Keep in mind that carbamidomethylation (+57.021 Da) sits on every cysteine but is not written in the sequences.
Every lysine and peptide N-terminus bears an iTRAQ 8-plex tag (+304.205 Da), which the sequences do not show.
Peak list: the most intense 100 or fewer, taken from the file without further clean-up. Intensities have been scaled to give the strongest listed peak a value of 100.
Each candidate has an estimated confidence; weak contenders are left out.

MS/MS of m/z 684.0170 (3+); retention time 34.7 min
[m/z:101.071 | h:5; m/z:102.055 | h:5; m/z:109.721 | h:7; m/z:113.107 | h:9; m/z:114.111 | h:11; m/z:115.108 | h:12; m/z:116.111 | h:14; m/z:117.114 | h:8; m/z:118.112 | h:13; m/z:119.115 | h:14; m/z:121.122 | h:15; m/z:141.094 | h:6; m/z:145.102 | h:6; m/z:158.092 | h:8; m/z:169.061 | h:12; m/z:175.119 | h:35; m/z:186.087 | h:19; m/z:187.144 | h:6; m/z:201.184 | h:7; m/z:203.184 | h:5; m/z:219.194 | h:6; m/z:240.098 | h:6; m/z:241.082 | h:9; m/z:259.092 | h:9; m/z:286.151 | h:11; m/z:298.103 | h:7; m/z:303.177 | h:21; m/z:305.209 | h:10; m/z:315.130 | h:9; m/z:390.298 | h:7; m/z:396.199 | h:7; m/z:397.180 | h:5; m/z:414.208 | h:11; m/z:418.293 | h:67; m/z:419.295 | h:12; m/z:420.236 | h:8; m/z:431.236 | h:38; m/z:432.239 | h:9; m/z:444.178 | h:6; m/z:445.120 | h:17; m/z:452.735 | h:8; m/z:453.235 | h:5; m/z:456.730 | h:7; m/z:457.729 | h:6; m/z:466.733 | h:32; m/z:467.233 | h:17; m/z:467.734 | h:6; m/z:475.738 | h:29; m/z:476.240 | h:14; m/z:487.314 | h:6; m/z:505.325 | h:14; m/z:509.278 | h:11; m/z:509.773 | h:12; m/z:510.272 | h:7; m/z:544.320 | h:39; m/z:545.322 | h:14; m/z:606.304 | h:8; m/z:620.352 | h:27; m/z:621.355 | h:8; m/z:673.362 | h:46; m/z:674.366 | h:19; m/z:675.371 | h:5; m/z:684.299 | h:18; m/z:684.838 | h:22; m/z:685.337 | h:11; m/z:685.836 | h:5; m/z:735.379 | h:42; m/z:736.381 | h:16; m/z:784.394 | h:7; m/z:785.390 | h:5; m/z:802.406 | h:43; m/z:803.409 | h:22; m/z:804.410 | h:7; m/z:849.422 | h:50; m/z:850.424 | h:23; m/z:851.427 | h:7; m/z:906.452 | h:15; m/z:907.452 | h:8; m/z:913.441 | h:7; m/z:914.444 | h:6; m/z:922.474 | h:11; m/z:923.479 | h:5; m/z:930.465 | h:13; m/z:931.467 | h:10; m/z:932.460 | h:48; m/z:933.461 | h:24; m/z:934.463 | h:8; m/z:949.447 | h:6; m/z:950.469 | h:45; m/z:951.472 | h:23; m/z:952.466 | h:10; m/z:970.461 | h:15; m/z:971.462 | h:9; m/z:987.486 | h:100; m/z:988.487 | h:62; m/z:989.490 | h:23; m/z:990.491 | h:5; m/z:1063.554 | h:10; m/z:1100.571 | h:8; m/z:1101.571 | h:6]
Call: LSDDNTIGQEEIQQR, very high, 99%
Chemical formula: C77[13C]7H140N25[15N]O33; Matched intensity: 78%; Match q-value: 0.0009; Precursor neutral mass: 2049.029 Da; Residues whose order the peaks leave open: none
What each peak is:
imm. Q: 101.071
imm. E: 102.055
reporter: 113.107
reporter: 114.111
reporter: 115.108
reporter: 116.111
reporter: 117.114
reporter: 118.112
reporter: 119.115
reporter: 121.122
y1-NH3: 158.092
y1: 175.119
GQ internal: 186.087
EE-H2O internal: 241.082
EE internal: 259.092
y2-NH3: 286.151
y2: 303.177
cleaved tag: 305.209
GQE internal: 315.130
a1: 390.298
y3-NH3: 414.208
b1: 418.293
b1 isotope: 419.295
y3: 431.236
y3 isotope: 432.239
GQEE internal: 444.178
y7-H2O^2: 456.730
b2-H2O: 487.314
b2: 505.325
y4: 544.320
y4 isotope: 545.322
b3: 620.352
b3 isotope: 621.355
y5: 673.362
y5 isotope: 674.366
y5 2nd isotope: 675.371
b4: 735.379
b4 isotope: 736.381
y6-H2O: 784.394
y6-H2O isotope: 785.390
y6: 802.406
y6 isotope: 803.409
y6 2nd isotope: 804.410
b5: 849.422
b5 isotope: 850.424
b5 2nd isotope: 851.427
y7-NH3: 913.441
y7-NH3 isotope: 914.444
a6: 922.474
a6 isotope: 923.479
y7: 930.465
y7 isotope: 931.467
b6-H2O: 932.460
b6-H2O isotope: 933.461
b6-H2O 2nd isotope: 934.463
b6: 950.469
b6 isotope: 951.472
b6 2nd isotope: 952.466
y8-NH3: 970.461
y8-NH3 isotope: 971.462
y8: 987.486
y8 isotope: 988.487
y8 2nd isotope: 989.490
y8 3rd isotope: 990.491
b7: 1063.554
y9: 1100.571
y9 isotope: 1101.571

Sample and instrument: The sample was prepared from Rattus rattus. Recorded for this sample: material: INS-1E insulinoma cells; strain: INS-1E. The proteins were cleaved with trypsin. Precursors were fragmented using HCD; instrument: LTQ Orbitrap Velos.